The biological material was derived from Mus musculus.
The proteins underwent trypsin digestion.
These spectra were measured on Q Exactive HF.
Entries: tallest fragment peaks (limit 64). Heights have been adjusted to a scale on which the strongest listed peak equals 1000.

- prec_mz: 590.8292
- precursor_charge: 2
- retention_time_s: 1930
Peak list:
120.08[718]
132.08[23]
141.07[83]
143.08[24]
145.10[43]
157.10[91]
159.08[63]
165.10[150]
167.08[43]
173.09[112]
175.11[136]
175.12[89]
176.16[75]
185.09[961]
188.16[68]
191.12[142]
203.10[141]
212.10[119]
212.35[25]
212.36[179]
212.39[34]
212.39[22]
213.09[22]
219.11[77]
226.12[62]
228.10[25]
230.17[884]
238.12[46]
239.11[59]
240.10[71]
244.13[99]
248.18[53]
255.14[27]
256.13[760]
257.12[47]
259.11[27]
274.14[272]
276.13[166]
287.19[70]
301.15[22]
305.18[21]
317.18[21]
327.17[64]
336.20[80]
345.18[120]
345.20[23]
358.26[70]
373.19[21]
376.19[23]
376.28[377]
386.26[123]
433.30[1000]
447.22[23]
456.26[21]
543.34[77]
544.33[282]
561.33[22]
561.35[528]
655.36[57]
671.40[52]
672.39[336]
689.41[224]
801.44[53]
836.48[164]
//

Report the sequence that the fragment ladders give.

Precursor m/z 590.8292, charge 2+, neutral mass 1179.644 Da.

With water plus a proton (19.018) as the starting point, the y ladder from the C-terminus reads:
y1 376.28: +357.26 = K(+229.16)
y2 433.30: +57.02 = G
y3 561.35: +128.05 = Q
y4 689.41: +128.06 = Q
y5 836.48: +147.07 = F
Taking the last y ion from MH+ leaves 344.17 = a stretch that the mass alone does not identify

b series (read from the N-terminus; start 1.007, a proton):
b2 203.10: +202.09 = possibly A + M, or T + T
b3 274.14: +71.04 = A
b4 345.18: +71.04 = A

What the steps support is [202.09]AAFQQGK(tmt); they leave the rest open.

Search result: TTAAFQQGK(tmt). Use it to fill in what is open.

202.09: TT, 202.095 by calculation
The peptide's calculated mass is 1179.645 Da.

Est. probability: 0.99
Fragment ions: y(2) at 433.30 | b(2)-H2O at 185.09 | cleaved tag at 230.17 | b(3)-H2O at 256.13 | immonium F at 120.08 | y(3) at 561.35 | y(1) at 376.28 | y(4)-NH3 at 672.39 | y(3)-NH3 at 544.33 | b(3) at 274.14 | y(4) at 689.41 | internal FQ at 276.13 | y(5) at 836.48 | internal AF-CO at 191.12 | b(2) at 203.10 | a(2) at 175.11 | b(4) at 345.18 | internal TA at 173.09 | internal TAA at 244.13 | internal AF at 219.11 | y(3)-H2O at 543.34 | y(1)-H2O at 358.26 | b(4)-H2O at 327.17 | internal TAA-H2O at 226.12 | y(4)-H2O at 671.40 | internal QQ at 257.12 | internal TA-CO at 145.10 | internal AA at 143.08 | a(4) at 317.18